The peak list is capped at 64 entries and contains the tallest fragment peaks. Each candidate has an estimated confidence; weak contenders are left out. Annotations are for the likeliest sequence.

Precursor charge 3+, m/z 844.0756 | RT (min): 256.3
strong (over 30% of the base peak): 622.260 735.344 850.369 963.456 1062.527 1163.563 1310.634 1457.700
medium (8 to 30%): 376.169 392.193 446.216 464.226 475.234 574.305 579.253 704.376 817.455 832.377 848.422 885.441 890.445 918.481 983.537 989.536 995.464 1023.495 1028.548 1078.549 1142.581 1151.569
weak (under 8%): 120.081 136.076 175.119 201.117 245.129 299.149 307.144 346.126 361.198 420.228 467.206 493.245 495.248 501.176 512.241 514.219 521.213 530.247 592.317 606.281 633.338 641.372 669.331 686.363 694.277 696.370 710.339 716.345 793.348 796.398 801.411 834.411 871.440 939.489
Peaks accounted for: {"989.536": "y9", "704.376": "y6", "817.455": "y7", "120.081": "imm(F)", "307.144": "y2", "420.228": "y3", "346.126": "b3", "136.076": "imm(Y)", "530.247": "b5", "512.241": "b5-H2O", "633.338": "y5"}
Match: SEELAFEYC[Carbamidomethyl]NAGGIATIANVIC[Carbamidomethyl]K
How sure: 0.90
Modified residues: carbamidomethylation on C9 and carbamidomethylation on C22 | Calculated mass: 2529.1880 Da | Mass error: +6.7 ppm | Matched intensity: 10% | Bond coverage: 8 of 22 | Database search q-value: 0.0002

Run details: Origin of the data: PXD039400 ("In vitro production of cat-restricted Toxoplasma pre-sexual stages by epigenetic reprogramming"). Species in the dataset: Homo sapiens and Toxoplasma gondii RH. Enzymatic digestion was performed using trypsin. Instrument | Q Exactive HF.